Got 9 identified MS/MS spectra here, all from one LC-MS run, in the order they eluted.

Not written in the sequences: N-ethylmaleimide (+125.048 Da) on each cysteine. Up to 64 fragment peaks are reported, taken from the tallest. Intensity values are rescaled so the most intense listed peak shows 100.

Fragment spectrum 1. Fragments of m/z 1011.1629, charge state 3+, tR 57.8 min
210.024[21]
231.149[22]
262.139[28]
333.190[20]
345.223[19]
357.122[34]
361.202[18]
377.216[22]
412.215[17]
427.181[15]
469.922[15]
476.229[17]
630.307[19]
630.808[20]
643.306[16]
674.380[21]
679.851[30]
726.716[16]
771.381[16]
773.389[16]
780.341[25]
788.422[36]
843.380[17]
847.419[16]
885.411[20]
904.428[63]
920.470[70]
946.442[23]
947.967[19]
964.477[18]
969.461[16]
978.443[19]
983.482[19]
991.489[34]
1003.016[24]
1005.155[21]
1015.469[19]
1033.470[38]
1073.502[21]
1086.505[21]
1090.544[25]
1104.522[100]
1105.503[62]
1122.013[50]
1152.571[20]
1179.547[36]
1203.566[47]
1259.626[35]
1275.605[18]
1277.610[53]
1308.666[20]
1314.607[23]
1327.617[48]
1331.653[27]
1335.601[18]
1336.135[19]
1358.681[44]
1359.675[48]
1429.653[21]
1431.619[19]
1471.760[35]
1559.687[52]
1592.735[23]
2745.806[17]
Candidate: KTFPTVNPSTGEVICQVAEGNKEDVDK selected as M+1
Reliability: 0.99
Protein match: Aldehyde dehydrogenase, mitochondrial (Aldh2, P11884)
Assigned peaks:
262.14 → y2
361.20 → y3
377.22 → b3
412.22 → int. PTVN
476.23 → y4
630.31 → b12(2+)
630.81 → b12(2+) isotope
674.38 → b6
679.85 → b13(2+)
771.38 → b7-NH3
780.34 → y13(2+)
788.42 → b7
847.42 → y7
885.41 → y24(3+)
904.43 → y8
1005.16 → p-NH3(3+)
1015.47 → y9-H2O
1033.47 → y9
1073.50 → y19(2+)
1086.51 → y10-H2O
1104.52 → y10
1122.01 → y20(2+)
1203.57 → y11
1259.63 → b12
1314.61 → y12-NH3
1327.62 → y24(2+)
1331.65 → y12
1335.60 → b24(2+)
1358.68 → b13
1359.68 → b13 isotope
1471.76 → b14
1559.69 → y13

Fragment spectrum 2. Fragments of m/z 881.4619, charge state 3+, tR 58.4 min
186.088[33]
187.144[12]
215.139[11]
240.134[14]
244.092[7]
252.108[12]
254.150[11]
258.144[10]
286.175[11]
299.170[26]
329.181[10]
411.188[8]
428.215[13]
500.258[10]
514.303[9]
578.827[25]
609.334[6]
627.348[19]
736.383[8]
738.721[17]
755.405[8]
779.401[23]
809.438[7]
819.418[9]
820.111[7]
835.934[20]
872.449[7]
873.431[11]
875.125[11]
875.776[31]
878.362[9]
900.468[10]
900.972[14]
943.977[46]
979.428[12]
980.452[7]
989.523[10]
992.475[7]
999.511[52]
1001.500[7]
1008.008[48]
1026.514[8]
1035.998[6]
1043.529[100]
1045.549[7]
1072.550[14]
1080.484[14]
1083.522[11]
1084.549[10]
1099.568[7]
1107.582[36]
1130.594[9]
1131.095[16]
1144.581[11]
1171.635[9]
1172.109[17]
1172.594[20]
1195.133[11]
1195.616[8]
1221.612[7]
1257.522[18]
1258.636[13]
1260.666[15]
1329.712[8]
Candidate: ANLEKAQSELSGAADEAARAEIQIR selected as M+1
Reliability: 0.99
Assigned peaks:
186.09 → b2
240.13 → int. EK-H2O
258.14 → int. EK
299.17 → b3
329.18 → int. EKA
411.19 → b4-NH3
428.22 → b4
514.30 → y9(2+)
578.83 → y10(2+)
609.33 → b6-H2O
627.35 → b6
755.41 → b7
779.40 → y15(2+)
835.93 → y16(2+)
875.13 → p-H2O(3+)
900.47 → y17(2+)
900.97 → y17(2+) isotope
943.98 → y18(2+)
992.48 → b20(2+)
999.51 → y19-NH3(2+)
1008.01 → y19(2+)
1043.53 → y20(2+)
1084.55 → b10
1107.58 → y21(2+)
1172.11 → y22(2+)

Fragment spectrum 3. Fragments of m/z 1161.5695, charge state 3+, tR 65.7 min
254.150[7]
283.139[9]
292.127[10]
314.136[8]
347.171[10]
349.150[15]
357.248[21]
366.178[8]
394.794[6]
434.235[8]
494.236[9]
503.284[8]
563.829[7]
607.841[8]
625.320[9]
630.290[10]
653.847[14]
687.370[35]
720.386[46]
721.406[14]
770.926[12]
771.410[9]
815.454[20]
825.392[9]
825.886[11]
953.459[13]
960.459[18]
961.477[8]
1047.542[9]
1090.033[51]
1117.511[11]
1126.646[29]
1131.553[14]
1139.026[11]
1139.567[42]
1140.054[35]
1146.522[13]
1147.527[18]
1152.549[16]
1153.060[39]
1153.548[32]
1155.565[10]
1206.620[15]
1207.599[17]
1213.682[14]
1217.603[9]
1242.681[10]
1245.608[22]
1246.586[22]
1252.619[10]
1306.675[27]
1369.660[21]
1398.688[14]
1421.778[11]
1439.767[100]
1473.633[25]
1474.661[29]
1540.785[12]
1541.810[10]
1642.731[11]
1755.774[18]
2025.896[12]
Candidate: AFQFVETHGEVCPANWTPESPTIKPSPTASK selected as M+1
Reliability: 0.90
Protein match: Thioredoxin-dependent peroxide reductase, mitochondrial (Prdx3, Q9Z0V6)
Assigned peaks:
283.14 → int. PAN
314.14 → int. PES
347.17 → b3
494.24 → b4
503.28 → y5
563.83 → y11(2+)
625.32 → int. PESPTI
687.37 → y7
720.39 → y14(2+)
770.93 → y15(2+)
815.45 → y8
960.46 → b8
1126.65 → y11
1146.52 → b10
1147.53 → b10 isotope
1155.57 → p-NH3(3+)
1213.68 → y12
1245.61 → b11
1252.62 → y23-H2O(2+)
1421.78 → y14-H2O
1439.77 → y14
1473.63 → b12
1755.77 → b15
2025.90 → b17-NH3

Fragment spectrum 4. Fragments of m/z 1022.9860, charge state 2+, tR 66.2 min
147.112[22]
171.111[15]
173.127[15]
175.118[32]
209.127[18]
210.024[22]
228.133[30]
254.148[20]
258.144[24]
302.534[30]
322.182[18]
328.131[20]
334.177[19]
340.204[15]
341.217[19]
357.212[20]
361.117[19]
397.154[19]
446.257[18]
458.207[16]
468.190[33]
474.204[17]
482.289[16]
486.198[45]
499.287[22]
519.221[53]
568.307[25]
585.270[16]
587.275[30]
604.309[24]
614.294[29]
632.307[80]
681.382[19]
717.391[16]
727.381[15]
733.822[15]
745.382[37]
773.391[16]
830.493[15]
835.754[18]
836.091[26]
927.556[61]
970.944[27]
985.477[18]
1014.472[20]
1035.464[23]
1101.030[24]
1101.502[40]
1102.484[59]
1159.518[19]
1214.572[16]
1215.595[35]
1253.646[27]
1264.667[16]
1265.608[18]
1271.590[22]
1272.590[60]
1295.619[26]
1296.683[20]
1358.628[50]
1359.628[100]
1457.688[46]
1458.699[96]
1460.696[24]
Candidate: VCSAVVSGLSSGQEYQFR selected as M+3
Reliability: 0.98
Protein match: Titin (Ttn, A0A8I5ZUN3)
Assigned peaks:
175.12 → y1
258.14 → int. SAV
322.18 → y2
328.13 → b2
357.21 → int. SAVV
397.15 → b3-H2O
458.21 → a4
468.19 → b4-H2O
486.20 → b4
585.27 → b5
1014.47 → y8
1101.50 → y9
1214.57 → y10
1271.59 → y11
1272.59 → y11 isotope
1358.63 → y12
1359.63 → y12 isotope
1457.69 → y13
1458.70 → y13 isotope

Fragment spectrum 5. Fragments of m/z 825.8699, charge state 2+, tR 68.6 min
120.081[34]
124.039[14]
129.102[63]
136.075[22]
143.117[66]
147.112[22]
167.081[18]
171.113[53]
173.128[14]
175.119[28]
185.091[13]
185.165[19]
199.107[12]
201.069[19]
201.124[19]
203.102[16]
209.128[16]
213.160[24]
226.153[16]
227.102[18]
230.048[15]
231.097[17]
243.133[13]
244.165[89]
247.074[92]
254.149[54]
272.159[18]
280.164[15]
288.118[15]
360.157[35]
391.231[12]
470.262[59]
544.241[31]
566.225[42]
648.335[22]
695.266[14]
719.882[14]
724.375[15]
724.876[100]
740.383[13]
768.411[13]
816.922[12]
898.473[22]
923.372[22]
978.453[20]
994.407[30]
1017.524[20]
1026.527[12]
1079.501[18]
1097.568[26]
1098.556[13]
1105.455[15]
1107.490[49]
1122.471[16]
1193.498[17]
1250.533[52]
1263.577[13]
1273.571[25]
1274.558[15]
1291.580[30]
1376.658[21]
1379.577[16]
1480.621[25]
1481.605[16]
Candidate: AVTEGAQAVEEPSIC + a sodium ion in place of a proton (+21.982 Da) (site open)
Reliability: 0.90
Protein match: NADH-ubiquinone oxidoreductase 75 kDa subunit, mitochondrial (Ndufs1, Q66HF1)
Assigned peaks:
143.12 → a2
167.08 → int. PS-H2O
171.11 → b2
173.13 → int. VT-CO
185.09 → int. PS
201.12 → int. VT
203.10 → int. TE-CO
231.10 → int. TE
244.17 → a3
247.07 → y1
254.15 → b3-H2O
272.16 → b3
288.12 → int. TEG
360.16 → y2
544.24 → y4
695.27 → y5
923.37 → y7
994.41 → y8
1079.50 → a11
1105.46 → y9-NH3
1107.49 → b11
1122.47 → y9
1193.50 → y10
1250.53 → y11
1263.58 → a13
1273.57 → b13-H2O
1274.56 → b13-NH3
1291.58 → b13
1379.58 → y12
1480.62 → y13

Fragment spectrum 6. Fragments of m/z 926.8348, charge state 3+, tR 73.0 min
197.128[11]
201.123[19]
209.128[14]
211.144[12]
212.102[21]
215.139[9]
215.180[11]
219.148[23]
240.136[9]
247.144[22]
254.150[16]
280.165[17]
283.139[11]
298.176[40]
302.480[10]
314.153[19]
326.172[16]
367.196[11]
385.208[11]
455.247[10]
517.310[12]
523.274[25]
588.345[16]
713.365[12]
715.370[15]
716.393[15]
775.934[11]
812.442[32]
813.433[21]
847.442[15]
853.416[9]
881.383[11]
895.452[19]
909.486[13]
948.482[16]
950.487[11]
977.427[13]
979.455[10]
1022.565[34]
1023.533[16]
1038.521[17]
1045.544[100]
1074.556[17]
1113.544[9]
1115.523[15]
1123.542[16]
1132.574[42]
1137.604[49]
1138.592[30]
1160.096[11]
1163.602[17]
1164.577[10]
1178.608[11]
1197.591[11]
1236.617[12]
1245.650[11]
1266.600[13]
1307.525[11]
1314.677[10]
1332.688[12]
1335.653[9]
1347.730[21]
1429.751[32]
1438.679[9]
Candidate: SYSLPPHQKVPLPSLSPTMQAGTIAR selected as M+2
Reliability: 0.90
Protein match: Dihydrolipoyllysine-residue acetyltransferase component of pyruvate dehydrogenase complex, mitochondrial (Dlat, P08461)
Assigned peaks:
280.17 → int. SLP-H2O
298.18 → int. SLP
385.21 → int. PSLS
517.31 → y5
523.27 → y10(2+)
588.35 → y6
715.37 → y14(2+)
716.39 → y7
847.44 → y8
948.48 → y9
1038.52 → b9
1045.54 → y10
1132.57 → y11
1137.60 → b10
1245.65 → y12
1314.68 → y13-H2O
1332.69 → y13
1347.73 → b12
1429.75 → y14

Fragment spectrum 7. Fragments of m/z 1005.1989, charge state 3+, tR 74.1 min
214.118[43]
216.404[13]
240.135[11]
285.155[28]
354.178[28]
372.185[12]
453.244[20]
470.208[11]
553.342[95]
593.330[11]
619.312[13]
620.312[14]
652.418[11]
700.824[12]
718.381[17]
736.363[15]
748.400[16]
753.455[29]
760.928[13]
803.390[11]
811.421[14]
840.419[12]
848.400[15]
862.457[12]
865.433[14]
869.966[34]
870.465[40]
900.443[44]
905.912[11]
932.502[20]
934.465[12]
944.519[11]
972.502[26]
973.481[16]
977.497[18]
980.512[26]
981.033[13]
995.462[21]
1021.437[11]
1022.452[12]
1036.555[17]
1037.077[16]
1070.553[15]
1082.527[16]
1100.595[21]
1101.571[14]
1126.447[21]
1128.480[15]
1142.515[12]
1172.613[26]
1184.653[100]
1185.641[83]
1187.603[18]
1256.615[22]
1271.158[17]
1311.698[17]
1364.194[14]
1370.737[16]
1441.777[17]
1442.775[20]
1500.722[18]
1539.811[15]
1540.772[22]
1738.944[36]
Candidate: NVASVCLQIGYPTVASVPHSIINGYKR selected as M+2
Reliability: 0.90
Protein match: Large ribosomal subunit protein uL10 (Rplp0, P19945)
Assigned peaks:
214.12 → b2
285.16 → b3
354.18 → b4-H2O
372.19 → b4
453.24 → b5-H2O
620.31 → y5-NH3
869.97 → y16(2+)
870.47 → y16(2+) isotope
1036.56 → y19(2+)
1070.55 → y9-NH3
1100.60 → y20(2+)
1184.65 → y10
1256.62 → b11-NH3
1271.16 → y22(2+)
1311.70 → y23-H2O(2+)
1364.19 → y24(2+)
1370.74 → y12
1441.78 → y13
1442.78 → y13 isotope
1738.94 → y16

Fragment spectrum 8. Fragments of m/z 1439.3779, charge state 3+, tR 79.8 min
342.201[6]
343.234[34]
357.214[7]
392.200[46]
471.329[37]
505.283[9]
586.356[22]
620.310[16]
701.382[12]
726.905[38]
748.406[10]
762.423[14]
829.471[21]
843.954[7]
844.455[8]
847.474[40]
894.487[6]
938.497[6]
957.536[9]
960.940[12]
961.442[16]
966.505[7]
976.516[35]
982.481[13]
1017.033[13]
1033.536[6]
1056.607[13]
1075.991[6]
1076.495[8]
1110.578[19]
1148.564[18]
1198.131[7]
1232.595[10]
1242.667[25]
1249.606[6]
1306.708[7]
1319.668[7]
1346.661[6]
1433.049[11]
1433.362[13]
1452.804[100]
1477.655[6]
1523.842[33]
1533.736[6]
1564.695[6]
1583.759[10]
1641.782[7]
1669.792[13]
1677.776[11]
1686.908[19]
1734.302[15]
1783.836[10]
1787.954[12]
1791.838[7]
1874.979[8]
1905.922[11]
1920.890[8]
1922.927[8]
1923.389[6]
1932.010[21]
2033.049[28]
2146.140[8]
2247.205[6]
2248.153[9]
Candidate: MFILDKVEGDTCSLNEFTITGSTYAPIGEVQKDDKPVK selected as M+2
Reliability: 0.98
Assigned peaks:
342.20 → int. ILD
343.23 → y3
357.21 → int. LDK
392.20 → b3
471.33 → y4
505.28 → b4
586.36 → y5
620.31 → b5
701.38 → y6
726.91 → y13(2+)
748.41 → b6
762.42 → y14(2+)
829.47 → y7
843.95 → y15(2+)
844.46 → y15(2+) isotope
847.47 → b7
894.49 → y16(2+)
957.54 → y8
960.94 → b16(2+)
961.44 → b16(2+) isotope
966.51 → y18(2+)
976.52 → b8
1017.03 → y19(2+)
1033.54 → b9
1056.61 → y9
1075.99 → b18-H2O(2+)
1076.50 → b18-NH3(2+)
1148.56 → b10
1232.60 → b11-NH3
1242.67 → y11
1249.61 → b11
1433.05 → p-NH3(3+)
1452.80 → y13
1477.66 → b12
1523.84 → y14
1564.70 → b13
1669.79 → y30(2+)
1677.78 → b14
1686.91 → y15
1787.95 → y16
1791.84 → b15
1874.98 → y17
1920.89 → b16
1932.01 → y18
2033.05 → y19
2146.14 → y20
2247.21 → y21

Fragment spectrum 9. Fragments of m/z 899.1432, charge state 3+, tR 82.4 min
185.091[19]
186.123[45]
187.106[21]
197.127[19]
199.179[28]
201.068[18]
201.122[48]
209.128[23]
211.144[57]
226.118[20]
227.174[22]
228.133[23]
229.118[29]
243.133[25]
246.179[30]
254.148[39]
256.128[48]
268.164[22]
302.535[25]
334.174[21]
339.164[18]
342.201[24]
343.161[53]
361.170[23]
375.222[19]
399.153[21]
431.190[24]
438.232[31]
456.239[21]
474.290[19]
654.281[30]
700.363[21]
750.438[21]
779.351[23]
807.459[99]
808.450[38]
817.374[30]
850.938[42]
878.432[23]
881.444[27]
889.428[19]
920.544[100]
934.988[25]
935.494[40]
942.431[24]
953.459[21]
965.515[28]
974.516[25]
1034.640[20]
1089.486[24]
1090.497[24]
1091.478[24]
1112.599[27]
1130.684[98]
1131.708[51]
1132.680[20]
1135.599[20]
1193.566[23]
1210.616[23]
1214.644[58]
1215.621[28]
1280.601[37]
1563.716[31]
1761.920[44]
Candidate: SSVSLSWGKPAFDGGSPIIGYLVEVK selected as M+2
Reliability: 0.90
Assigned peaks:
246.18 → y2
256.13 → b3-H2O
334.17 → int. IGY
342.20 → int. LVE
343.16 → b4-H2O
361.17 → b4
375.22 → y3
431.19 → int. PAFD
456.24 → b5-H2O
474.29 → y4
750.44 → y6
807.46 → y7
878.43 → b18-H2O(2+)
920.54 → y8
934.99 → b19-H2O(2+)
935.49 → b19-H2O(2+) isotope
965.52 → y19-NH3(2+)
1130.68 → y10
1215.62 → b24-H2O(2+)
1563.72 → b16
1761.92 → y17

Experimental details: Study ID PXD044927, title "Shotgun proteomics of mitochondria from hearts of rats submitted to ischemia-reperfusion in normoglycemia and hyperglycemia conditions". Derived from Rattus norvegicus. Conditions of this sample: material: cardiac mitochondria; treatment: ex vivo ischemia-reperfusion; medium: hyperglycemic Krebs-Henseleit buffer. Peptides were generated by digestion with trypsin. Data were collected on Q Exactive HF.